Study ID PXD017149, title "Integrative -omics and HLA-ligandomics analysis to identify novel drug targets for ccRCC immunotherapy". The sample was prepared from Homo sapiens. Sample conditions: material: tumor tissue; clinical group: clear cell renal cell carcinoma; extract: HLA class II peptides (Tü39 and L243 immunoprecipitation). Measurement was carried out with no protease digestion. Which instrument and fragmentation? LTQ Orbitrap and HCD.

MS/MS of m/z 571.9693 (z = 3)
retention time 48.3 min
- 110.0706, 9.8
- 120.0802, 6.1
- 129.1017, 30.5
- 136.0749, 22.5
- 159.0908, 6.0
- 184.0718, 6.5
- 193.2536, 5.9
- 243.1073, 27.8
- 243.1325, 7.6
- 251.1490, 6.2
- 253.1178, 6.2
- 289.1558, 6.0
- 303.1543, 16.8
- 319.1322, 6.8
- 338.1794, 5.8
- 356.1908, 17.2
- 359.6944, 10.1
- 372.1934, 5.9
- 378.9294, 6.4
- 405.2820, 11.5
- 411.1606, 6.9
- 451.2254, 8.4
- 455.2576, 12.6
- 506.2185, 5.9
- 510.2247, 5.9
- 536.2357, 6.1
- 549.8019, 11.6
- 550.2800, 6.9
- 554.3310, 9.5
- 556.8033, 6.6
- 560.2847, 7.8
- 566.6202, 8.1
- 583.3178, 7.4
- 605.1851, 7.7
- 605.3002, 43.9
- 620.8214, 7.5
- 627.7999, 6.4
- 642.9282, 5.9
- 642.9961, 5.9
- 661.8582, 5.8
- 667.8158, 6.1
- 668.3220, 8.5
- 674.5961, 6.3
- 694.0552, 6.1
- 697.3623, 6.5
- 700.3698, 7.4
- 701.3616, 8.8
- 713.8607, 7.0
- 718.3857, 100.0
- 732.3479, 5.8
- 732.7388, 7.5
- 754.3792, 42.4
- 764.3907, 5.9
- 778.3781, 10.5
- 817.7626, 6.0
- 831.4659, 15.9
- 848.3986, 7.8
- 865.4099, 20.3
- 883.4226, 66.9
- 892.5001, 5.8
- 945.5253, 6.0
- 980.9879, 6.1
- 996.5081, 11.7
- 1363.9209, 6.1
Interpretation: KQGYQLIEGNQVLHS
Confidence: 99%
Mods: none; Calculated monoisotopic mass: 1712.8846 Da; Precursor mass error: +0.9 ppm; Backbone bonds with an ion: 9 of 14; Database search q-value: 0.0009; Protein: Complement C1r subcomponent (C1R, P00736); Position in protein: 339-353; Organism: Homo sapiens; Precursor neutral mass: 1712.886 Da
Marked peaks: 110.0706 imm(H) | 120.0802 b2-H2O 2+ | 136.0749 imm(Y) | 243.1073 y2 | 243.1325 int IE | 251.1490 int LH | 303.1543 b5 2+ | 338.1794 y3-H2O | 356.1908 y3 | 359.6944 b6 2+ | 455.2576 y4 | 583.3178 y5 | 605.3002 b5 | 697.3623 y6 | 700.3698 b6-H2O | 701.3616 b6-NH3 | 718.3857 b6 | 754.3792 y7 | 831.4659 b7 | 865.4099 y8-H2O | 883.4226 y8 | 996.5081 y9